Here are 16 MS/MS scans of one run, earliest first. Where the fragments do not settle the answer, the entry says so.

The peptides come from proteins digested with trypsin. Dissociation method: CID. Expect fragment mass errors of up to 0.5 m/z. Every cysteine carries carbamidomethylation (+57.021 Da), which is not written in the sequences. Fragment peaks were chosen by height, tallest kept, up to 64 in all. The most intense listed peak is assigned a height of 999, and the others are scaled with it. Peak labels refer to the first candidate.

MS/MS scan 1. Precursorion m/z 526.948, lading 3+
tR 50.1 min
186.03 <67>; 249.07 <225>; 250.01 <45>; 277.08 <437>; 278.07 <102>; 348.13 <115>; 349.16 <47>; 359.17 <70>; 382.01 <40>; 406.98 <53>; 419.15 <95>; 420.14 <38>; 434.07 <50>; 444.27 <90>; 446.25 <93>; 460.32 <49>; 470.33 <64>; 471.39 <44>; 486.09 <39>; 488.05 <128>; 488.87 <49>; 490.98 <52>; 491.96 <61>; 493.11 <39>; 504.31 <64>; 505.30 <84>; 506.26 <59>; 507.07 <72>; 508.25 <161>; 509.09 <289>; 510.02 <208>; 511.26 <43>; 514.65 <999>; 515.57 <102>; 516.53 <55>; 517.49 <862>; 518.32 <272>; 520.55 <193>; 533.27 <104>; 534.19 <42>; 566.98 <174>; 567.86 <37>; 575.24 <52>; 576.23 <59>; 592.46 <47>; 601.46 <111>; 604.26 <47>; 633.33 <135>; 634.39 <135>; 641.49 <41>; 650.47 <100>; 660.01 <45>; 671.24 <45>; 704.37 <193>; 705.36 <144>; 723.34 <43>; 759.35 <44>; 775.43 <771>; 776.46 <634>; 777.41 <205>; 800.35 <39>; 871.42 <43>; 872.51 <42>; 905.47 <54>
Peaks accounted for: 359.17 is y3 +PSR, 446.25 is y4 +S, 533.27 is y5 +S, 604.26 is y6 +A, 575.24 is b5, 759.35 is b7 +AL, 444.27 is b9^2 +GA, 566.98 is b12^2 +SAS, 470.33 is b4-H2O, 514.65 is b11-H2O^2, 601.46 is b13-H2O^2, 488.05 is b10^2 or b4, 534.19 is y5+i
Putative IDs:
1) FIQVSALGASASSPSR isolated at M+1, 0.80

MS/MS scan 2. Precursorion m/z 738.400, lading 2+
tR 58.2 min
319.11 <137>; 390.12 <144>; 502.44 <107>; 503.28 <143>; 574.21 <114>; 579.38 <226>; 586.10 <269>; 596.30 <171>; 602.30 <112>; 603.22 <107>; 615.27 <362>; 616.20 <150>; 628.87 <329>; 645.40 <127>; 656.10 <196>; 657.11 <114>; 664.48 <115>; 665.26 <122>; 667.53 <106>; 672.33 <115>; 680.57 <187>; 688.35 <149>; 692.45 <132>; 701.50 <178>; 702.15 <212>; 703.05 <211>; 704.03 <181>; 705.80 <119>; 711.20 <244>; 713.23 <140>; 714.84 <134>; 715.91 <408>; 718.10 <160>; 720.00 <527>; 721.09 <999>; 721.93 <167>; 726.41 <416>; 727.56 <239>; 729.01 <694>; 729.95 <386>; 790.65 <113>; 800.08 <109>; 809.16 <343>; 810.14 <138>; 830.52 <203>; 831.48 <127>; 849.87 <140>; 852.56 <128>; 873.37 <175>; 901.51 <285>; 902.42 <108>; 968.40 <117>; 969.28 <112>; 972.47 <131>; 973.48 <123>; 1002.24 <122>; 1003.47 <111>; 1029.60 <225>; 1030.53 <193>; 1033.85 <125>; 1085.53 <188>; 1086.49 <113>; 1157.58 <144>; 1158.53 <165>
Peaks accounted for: 319.11 is y3 +DGK, 390.12 is y4 +A, 503.28 is y5 +L, 602.30 is y6 +V, 701.50 is y7 +V, 830.52 is y8 +E, 901.51 is y9 +A, 1029.60 is y10 +Q, 1157.58 is y11 +Q, 579.38 is y11^2, 628.87 is y12^2 +V, 574.21 is b5, 645.40 is b6 +A, 873.37 is b8 +EV, 972.47 is b9 +V, 1085.53 is b10 +L, 729.01 is precursor-H2O^2, 831.48 is y8+i, 902.42 is y9+i, 1086.49 is b10+i
Putative IDs:
1) AFVQQAEVVLADGK isolated at M+1, 0.99

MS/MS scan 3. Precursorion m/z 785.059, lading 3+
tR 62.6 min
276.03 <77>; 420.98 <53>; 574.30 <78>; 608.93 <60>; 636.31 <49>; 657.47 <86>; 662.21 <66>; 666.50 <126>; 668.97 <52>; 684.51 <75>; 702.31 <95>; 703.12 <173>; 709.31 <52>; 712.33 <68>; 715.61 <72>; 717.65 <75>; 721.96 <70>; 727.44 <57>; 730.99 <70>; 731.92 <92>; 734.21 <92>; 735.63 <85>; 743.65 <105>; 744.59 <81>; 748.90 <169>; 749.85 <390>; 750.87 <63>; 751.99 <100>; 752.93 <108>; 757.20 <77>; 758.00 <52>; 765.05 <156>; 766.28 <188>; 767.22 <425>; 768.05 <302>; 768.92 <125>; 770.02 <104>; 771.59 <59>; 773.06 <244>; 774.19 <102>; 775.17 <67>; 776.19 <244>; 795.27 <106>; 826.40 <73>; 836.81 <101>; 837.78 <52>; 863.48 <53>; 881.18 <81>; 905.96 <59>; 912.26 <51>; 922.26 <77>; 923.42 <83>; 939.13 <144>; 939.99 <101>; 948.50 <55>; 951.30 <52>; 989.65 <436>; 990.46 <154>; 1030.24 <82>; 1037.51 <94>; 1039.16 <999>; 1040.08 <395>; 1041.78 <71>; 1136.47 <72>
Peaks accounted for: 574.30 is y6, 702.31 is y8 +GA, 1037.51 is y11 +DGY, 1136.47 is y12 +V, 715.61 is y15^2 +GHV, 836.81 is y18^2 +SVG, 939.13 is y20^2 +GF, 989.65 is y21^2 +T, 1039.16 is y22^2 +V, 276.03 is b2 +FQ, 767.22 is b7, 923.42 is b9 +VG, 608.93 is b12^2 +GHV, 684.51 is y8-H2O, 881.18 is b18-H2O^2
Putative IDs:
1) FQVTGFSVGGHVVDGYGAGIEGAK isolated at M+1, 0.99

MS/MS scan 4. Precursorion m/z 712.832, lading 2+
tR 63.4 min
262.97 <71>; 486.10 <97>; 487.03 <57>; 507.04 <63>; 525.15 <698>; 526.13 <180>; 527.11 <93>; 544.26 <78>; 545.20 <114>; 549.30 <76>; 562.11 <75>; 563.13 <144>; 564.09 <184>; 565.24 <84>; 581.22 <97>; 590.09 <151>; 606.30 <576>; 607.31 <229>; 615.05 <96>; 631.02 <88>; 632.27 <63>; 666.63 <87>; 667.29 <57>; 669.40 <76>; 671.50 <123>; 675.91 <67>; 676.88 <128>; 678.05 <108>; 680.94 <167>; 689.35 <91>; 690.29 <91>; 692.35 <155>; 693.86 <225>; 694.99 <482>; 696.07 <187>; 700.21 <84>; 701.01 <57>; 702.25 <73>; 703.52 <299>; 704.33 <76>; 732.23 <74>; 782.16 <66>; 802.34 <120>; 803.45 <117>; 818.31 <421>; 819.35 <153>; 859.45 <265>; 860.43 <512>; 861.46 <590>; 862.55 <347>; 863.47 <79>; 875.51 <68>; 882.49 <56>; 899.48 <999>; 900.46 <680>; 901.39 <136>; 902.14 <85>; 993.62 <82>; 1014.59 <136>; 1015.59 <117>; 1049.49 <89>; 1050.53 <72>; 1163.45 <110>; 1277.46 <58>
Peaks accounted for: 549.30 is y5, 606.30 is y6 +G, 802.34 is y8 +PV, 899.48 is y9 +P, 1014.59 is y10 +D, 581.22 is y11^2 +M(+15.99), 262.97 is b2 +FD, 525.15 is b4 +M(+15.99)D, 818.31 is b7 +PPV, 875.51 is b8 +G, 1277.46 is b12, 882.49 is y9-NH3, 507.04 is b4-H2O, 702.25 is b6-NH3, 703.52 is precursor-H2O^2, 526.13 is b4+i, 607.31 is y6+i, 819.35 is b7+i, 900.46 is y9+i
Putative IDs:
1) FDM(+15.99)DPPVGPFGTK isolated at M+1, 0.99

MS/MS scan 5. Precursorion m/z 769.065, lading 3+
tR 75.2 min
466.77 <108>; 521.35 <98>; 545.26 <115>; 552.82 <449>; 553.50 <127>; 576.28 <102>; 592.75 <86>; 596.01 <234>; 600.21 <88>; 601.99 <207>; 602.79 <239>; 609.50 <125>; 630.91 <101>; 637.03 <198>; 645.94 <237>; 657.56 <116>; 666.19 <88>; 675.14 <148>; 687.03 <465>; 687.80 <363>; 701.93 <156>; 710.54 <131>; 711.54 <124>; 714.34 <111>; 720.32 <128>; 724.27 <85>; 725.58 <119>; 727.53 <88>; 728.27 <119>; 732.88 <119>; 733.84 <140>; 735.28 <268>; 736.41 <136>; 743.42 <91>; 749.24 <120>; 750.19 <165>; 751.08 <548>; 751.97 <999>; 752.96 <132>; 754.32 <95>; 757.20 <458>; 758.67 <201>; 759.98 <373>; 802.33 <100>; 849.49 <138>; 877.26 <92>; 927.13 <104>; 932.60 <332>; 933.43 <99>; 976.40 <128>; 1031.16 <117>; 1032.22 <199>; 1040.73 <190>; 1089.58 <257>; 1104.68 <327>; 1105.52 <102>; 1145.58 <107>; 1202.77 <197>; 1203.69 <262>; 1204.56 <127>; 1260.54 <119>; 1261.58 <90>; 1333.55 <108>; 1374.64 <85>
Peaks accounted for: 576.28 is y6, 932.60 is y9 +CPV, 637.03 is y12^2 +IDI, 1031.16 is y20^2, 1032.22 is b10, 1145.58 is b11 +I, 1260.54 is b12 +D, 630.91 is b12^2, 754.32 is y8-H2O, 675.14 is y7 or b6, 687.03 is y13^2 or b13^2, 933.43 is y9+i, 1261.58 is b12+i
Putative IDs:
1) LMTSELSGNVIDICPVGALTSK, 0.70

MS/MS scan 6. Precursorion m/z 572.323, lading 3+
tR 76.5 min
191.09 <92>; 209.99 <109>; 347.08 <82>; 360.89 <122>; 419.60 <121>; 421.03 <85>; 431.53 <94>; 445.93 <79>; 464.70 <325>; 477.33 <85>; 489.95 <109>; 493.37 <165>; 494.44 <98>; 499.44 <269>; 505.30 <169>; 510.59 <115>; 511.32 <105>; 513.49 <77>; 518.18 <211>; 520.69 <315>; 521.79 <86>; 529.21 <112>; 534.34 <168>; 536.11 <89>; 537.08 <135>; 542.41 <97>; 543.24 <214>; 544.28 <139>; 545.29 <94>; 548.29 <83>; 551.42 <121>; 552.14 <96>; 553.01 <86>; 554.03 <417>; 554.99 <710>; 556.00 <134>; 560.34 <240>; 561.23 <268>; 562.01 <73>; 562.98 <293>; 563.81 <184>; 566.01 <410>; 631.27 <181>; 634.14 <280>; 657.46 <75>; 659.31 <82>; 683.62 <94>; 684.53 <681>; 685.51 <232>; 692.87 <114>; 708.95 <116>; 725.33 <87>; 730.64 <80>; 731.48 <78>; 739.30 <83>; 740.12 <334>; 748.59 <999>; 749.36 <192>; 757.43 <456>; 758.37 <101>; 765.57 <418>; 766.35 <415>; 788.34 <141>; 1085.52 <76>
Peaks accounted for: 725.33 is y6, 477.33 is y8^2 +DI, 520.69 is y9^2 +S, 634.14 is y11^2 +IL, 748.59 is y13^2 +QT, 499.44 is y13^3, 561.23 is b5, 543.24 is b5-H2O, 657.46 is b6-NH3, 554.99 is b10-H2O^2, 191.09 is a2, 347.08 is b3 or y3, 684.53 is y12^2 or b12^2, 566.01 is precursor-H2O^3
Putative IDs:
1) AFQTILSDIHQIISK isolated at M+1, 0.99

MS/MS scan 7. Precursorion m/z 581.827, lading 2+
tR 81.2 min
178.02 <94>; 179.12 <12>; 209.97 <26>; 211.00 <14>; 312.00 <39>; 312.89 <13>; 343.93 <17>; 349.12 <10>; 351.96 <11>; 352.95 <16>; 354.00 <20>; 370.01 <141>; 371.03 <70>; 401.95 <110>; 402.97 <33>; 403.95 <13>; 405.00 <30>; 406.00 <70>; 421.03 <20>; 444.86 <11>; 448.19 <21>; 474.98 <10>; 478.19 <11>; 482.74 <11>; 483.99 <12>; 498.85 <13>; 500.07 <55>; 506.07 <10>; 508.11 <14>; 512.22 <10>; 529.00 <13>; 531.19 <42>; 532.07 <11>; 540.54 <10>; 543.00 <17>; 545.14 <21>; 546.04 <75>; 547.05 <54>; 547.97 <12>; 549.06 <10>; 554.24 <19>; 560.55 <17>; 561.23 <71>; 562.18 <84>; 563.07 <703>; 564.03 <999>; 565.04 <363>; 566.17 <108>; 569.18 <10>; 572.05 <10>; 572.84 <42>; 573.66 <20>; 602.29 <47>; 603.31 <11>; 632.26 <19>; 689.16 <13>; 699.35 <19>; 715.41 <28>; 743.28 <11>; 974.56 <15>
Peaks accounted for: 531.19 is y6, 602.29 is y7 +A, 715.41 is y8 +L, 448.19 is b4, 561.23 is b5 +L, 572.84 is precursor-H2O^2, 532.07 is y6+i, 603.31 is y7+i
Putative IDs:
1) NYAVLAGTLAGL, 0.70

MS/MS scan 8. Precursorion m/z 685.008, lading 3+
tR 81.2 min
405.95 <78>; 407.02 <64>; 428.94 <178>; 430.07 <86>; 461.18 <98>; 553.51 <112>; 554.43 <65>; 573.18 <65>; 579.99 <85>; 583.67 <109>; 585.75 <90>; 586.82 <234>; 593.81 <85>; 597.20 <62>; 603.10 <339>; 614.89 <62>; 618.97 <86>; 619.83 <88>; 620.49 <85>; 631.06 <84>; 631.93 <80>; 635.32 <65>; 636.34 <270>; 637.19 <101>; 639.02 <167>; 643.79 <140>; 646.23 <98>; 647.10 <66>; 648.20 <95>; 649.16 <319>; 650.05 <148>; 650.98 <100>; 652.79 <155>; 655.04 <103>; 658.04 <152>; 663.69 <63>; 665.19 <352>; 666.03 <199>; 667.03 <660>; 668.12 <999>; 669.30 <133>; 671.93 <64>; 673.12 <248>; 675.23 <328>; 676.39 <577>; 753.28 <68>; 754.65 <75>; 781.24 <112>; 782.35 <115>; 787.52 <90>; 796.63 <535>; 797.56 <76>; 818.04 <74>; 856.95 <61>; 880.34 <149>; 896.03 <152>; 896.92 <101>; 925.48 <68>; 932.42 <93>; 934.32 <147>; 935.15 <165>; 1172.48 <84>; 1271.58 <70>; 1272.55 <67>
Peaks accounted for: 668.12 is y5, 781.24 is y6 +L, 880.34 is y7 +V, 796.63 is y14^2, 461.18 is b4, 673.12 is b6 +PD, 1172.48 is b11, 586.82 is b11^2, 1271.58 is b12 +V, 636.34 is b12^2, 896.03 is b16^2, 597.20 is y10-H2O^2, 925.48 is y16-H2O^2, 934.32 is y16^2 or y8-NH3, 669.30 is y5+i, 1272.55 is b12+i
Putative IDs:
1) IAYLPDPAMEAVLDQYSR isolated at M+1, 0.90

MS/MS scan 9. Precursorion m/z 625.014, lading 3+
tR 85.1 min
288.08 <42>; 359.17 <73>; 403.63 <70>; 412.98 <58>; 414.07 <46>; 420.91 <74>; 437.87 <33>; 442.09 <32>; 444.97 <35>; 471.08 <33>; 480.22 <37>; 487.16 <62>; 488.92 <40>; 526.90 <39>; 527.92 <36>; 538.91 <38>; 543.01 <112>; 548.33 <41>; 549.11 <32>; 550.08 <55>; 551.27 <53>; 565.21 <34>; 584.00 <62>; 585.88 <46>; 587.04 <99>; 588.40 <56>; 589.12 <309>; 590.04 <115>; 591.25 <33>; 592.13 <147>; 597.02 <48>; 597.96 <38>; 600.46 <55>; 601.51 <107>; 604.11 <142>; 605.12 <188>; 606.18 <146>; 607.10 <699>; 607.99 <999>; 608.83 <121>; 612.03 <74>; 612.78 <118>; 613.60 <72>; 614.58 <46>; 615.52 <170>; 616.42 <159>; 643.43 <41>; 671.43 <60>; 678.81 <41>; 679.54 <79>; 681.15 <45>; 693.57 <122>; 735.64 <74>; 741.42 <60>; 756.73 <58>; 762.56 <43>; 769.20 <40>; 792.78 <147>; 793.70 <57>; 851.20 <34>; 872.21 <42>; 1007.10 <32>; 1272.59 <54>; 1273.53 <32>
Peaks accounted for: 288.08 is y2 +LR, 359.17 is y3 +A, 487.16 is y4 +Q, 671.43 is y6 +AI, 643.43 is y12^2, 678.81 is y13^2 +A, 735.64 is y14^2 +L, 587.04 is b6, 601.51 is b12^2, 1272.59 is b13 +A, 693.57 is b14^2 +I, 792.78 is b16^2 +QA, 592.13 is b12-H2O^2, 1273.53 is b13+i
Putative IDs:
1) GTLMLASVDELAAIQALR isolated at M+1, 0.90

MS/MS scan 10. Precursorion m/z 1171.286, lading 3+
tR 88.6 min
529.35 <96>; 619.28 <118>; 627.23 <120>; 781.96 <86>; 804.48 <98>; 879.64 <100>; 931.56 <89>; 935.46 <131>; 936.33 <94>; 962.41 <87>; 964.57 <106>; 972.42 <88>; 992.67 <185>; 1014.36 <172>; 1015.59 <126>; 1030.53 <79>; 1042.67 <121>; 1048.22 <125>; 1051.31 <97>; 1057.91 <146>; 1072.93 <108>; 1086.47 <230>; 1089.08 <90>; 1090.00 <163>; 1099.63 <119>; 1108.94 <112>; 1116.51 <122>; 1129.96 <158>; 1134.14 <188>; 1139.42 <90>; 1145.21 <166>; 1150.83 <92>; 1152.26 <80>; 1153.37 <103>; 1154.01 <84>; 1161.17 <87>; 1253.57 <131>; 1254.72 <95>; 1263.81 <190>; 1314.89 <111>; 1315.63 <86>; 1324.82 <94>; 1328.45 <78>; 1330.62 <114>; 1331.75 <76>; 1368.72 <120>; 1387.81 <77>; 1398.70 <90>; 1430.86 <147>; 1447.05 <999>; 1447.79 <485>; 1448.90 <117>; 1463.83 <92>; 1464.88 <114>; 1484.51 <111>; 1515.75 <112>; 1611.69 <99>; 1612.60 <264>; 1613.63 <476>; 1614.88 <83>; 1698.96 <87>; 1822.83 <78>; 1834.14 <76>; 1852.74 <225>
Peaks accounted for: 1253.57 is y13, 1463.83 is y15 +PL, 781.96 is y16^2 +V, 935.46 is y19^2 +PLP, 1263.81 is y27^2, 1398.70 is y30^2 +PAT, 1447.05 is y31^2 +P, 619.28 is b6, 1072.93 is b23^2, 1129.96 is b24^2 +L, 1515.75 is b33^2, 1834.14 is b20-H2O, 1099.63 is y11 or y23^2, 1254.72 is y13+i
Putative IDs:
1) SGFDVLPPATEAGAAVTGPLPVPLPGSVSDGTAPIPR isolated at M+1, 0.90

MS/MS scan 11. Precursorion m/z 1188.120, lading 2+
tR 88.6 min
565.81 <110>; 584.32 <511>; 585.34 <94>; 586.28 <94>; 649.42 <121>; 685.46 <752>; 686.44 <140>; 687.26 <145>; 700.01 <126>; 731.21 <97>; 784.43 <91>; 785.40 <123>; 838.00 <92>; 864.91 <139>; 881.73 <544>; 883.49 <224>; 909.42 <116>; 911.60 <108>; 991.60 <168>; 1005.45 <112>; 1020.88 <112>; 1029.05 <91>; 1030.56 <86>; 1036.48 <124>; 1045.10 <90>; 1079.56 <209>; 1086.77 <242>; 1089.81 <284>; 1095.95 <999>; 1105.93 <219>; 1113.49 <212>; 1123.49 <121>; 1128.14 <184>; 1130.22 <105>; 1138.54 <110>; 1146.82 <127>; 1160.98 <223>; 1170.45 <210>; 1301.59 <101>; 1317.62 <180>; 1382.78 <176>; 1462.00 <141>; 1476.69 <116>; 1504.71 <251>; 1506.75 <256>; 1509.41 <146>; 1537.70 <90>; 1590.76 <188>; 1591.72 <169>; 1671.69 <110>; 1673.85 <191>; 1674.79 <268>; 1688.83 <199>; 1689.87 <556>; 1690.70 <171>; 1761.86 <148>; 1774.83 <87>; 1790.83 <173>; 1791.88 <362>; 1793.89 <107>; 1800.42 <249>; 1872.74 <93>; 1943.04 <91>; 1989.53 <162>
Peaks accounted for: 584.32 is y5, 685.46 is y6 +T, 784.43 is y7 +V, 883.49 is y8 +V, 1113.49 is y10 +DD, 1095.95 is y19^2, 1590.76 is b14, 1689.87 is b15 +V, 1790.83 is b16 +T, 585.34 is y5+i, 686.44 is y6+i, 1591.72 is b14+i, 1690.70 is b15+i
Putative IDs:
1) AIPSIM(+15.99)EIYNLDDVVTPAQLR isolated at M+1, 0.70
2) AIPSIM(+15.99)EIYN(+0.98)LDDVVTPAQLR, 0.15

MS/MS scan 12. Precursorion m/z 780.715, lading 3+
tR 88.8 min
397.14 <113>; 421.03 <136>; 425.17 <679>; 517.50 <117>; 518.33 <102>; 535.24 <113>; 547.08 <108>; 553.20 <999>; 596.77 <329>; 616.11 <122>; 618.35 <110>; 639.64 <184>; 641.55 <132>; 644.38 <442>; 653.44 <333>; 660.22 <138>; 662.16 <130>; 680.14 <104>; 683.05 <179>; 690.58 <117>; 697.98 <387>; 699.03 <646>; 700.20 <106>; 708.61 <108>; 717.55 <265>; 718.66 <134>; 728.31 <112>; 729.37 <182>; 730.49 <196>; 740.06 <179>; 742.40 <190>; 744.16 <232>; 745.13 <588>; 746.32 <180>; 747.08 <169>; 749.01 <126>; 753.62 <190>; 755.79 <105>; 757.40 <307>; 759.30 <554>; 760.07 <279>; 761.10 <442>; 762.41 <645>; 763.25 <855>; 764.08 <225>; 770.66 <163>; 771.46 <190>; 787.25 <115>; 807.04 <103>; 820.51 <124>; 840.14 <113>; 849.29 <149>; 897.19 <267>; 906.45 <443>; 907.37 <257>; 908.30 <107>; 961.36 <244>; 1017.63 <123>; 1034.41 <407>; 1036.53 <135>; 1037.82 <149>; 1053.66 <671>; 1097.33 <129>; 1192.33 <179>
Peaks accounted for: 644.38 is y6, 759.30 is y7 +D, 906.45 is y8 +F, 1034.41 is y9 +Q, 840.14 is y14^2, 1017.63 is y17^2 +LQN, 1192.33 is b10, 596.77 is b10^2, 653.44 is b11^2 +L, 717.55 is b12^2 +Q, 1053.66 is b18^2, 1097.33 is b19^2 +S, 547.08 is y5 or b5, 897.19 is y15^2 or b15^2, 961.36 is b16^2 or y16^2, 907.37 is y8+i
Putative IDs:
1) ASFLQNLCEELQFDPELASK isolated at M+1, 0.90

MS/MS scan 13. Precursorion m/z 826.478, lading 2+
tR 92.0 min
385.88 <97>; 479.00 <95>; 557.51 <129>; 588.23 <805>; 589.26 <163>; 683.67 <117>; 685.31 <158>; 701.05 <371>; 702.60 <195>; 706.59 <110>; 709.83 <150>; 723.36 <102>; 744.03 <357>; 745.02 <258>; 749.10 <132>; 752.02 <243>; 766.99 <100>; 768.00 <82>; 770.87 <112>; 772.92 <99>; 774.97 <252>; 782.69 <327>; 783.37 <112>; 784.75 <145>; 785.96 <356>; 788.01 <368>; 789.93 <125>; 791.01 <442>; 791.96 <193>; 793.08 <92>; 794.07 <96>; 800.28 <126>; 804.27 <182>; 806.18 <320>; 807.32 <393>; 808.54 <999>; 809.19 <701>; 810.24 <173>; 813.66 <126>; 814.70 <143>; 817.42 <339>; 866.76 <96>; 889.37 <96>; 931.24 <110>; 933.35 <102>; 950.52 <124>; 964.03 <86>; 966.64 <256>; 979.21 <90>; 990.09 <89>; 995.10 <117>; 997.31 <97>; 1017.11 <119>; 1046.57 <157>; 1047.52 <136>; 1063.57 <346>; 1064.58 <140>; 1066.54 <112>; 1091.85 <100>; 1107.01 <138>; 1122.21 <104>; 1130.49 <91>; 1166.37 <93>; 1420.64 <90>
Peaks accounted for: 588.23 is y6, 701.05 is y7 +L, 723.36 is b6, 950.52 is b8 +NL, 1063.57 is b9 +L, 933.35 is b8-NH3, 1046.57 is b9-NH3, 589.26 is y6+i, 1064.58 is b9+i
Putative IDs:
1) VLFSLYNLLPSLSGK isolated at M+1, 0.75

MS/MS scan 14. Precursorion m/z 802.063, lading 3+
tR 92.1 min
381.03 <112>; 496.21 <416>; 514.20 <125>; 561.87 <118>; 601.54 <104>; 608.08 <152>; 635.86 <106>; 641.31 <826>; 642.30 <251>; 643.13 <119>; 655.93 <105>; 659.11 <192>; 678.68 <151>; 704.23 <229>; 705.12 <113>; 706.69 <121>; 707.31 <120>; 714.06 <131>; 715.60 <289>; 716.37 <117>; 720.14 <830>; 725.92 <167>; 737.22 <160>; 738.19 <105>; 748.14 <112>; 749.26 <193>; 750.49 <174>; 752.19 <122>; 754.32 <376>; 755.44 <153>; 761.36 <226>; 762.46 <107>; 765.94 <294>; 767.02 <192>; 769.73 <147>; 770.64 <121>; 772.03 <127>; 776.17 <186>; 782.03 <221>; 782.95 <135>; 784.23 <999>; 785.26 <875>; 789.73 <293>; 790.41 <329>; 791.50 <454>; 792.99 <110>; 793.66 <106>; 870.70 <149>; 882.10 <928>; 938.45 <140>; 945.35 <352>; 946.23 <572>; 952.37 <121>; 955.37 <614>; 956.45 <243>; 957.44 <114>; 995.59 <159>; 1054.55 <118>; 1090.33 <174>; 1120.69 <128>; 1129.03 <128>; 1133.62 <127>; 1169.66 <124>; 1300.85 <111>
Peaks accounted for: 381.03 is y3 +YAK, 641.31 is y5 +PY, 754.32 is y6 +L, 955.37 is y8 +SN, 1169.66 is y10 +TL, 635.86 is y11^2 +T, 945.35 is y16^2, 514.20 is b4, 776.17 is b6 +FD, 1133.62 is b9 +IDE, 882.10 is b15^2, 938.45 is y8-NH3, 496.21 is b4-H2O, 642.30 is y5+i, 755.44 is y6+i, 956.45 is y8+i
Putative IDs:
1) EVWVFDIDETTLSNLPYYAK isolated at M+1, 0.90

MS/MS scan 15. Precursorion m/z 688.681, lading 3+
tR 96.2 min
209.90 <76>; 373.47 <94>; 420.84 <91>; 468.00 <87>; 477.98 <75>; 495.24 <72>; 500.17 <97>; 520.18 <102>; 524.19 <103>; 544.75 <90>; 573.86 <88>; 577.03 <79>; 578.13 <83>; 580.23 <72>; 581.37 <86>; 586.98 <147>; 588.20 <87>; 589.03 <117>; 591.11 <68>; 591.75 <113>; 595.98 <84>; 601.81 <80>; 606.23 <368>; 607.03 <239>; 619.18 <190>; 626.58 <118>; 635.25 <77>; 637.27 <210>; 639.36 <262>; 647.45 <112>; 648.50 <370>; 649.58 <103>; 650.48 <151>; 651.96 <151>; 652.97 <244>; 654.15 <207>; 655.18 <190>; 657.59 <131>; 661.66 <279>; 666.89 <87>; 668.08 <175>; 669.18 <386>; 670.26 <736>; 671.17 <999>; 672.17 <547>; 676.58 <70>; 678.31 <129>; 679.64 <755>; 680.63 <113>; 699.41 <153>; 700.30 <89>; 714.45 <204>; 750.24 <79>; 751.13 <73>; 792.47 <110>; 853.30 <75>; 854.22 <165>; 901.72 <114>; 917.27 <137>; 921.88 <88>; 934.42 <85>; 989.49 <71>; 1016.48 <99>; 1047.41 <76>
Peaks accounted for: 520.18 is y4, 619.18 is y5 +V, 934.42 is y8 +DEA, 468.00 is y8^2, 1047.41 is y9 +L, 524.19 is y9^2, 573.86 is y10^2 +V, 921.88 is y16^2, 577.03 is b5, 1016.48 is b9, 678.31 is b12-H2O^2 or y12-H2O^2, 917.27 is b8 or y8-NH3
Putative IDs:
1) GYDQLLNLVLDEAVESER isolated at M+1, 0.40

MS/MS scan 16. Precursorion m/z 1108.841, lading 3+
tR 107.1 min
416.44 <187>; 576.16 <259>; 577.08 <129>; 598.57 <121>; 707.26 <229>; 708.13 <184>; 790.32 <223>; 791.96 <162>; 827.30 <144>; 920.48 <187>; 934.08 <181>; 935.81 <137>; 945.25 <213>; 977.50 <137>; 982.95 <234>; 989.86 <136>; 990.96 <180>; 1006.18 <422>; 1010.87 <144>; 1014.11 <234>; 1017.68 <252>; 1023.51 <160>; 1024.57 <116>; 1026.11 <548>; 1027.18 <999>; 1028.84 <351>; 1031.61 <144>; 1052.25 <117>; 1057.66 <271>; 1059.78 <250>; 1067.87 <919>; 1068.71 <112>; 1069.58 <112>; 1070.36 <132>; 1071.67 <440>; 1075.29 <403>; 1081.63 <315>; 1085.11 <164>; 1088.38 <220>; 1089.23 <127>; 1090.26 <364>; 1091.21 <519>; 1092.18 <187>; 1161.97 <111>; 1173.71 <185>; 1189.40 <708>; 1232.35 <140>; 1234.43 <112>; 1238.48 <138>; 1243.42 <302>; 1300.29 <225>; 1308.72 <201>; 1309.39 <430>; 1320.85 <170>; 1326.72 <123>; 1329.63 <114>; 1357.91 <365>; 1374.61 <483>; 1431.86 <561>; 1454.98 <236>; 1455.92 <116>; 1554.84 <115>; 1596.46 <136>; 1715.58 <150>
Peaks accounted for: 576.16 is y5, 707.26 is y6 +M, 1006.18 is y9 +SVL, 1238.48 is y11 +MT, 935.81 is y18^2, 1091.21 is y21^2 +LAQ, 1308.72 is b25^2, 1374.61 is b26^2 +M, 1026.11 is y20-H2O^2, 577.08 is y5+i
Putative IDs:
1) NYDGDVQSDFLAQGFGSLGLMTSVLMCPDGK isolated at M+2, 0.50
2) N(+0.98)YDGDVQSDFLAQGFGSLGLMTSVLMCPDGK isolated at M+1, 0.20